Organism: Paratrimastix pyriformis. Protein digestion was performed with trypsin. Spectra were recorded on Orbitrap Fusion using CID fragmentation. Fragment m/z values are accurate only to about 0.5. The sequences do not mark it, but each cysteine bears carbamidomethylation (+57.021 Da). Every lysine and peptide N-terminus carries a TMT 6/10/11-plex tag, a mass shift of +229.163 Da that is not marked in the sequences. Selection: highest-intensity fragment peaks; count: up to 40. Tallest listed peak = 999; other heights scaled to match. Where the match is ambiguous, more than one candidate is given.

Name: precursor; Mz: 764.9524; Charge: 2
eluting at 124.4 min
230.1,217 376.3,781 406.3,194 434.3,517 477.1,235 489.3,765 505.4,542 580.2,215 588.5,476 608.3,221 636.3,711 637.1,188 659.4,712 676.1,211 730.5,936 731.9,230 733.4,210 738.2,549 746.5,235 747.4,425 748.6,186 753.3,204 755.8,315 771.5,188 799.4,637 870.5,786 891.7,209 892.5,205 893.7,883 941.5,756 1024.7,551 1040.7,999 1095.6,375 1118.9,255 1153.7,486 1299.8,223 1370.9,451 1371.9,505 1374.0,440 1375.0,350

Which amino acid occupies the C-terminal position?
Residue: lysine (K).

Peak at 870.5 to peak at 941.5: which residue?
A residue mass of 71.0, that of alanine (A), matches the observed gap of 71.0.

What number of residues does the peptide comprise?
Residue count: 10.

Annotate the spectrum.
y_5 at 730.5 | y_6 at 893.7 | b_6 at 870.5 | y_1 at 376.3 | y_2 at 489.3 | b_7 at 941.5 | y_4 at 659.4 | b_4 at 636.3 | b_5 at 799.4 | y_7 at 1024.7 | b_3 at 505.4 | b_2 at 434.3 | b_9 at 1153.7 | y_3 at 588.5 | y_8 at 1095.6 | precursor-H2O^2 at 755.8 | a_4 at 608.3 | a_2 at 406.3 | a_5 at 771.5 | b_4 isotope at 637.1

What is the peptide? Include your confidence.
GFAMYAAVLK (very strong)

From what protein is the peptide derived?
CRE-RME-8 protein (PAPYR_609, A0ABQ8UXX0), residues 939 to 948.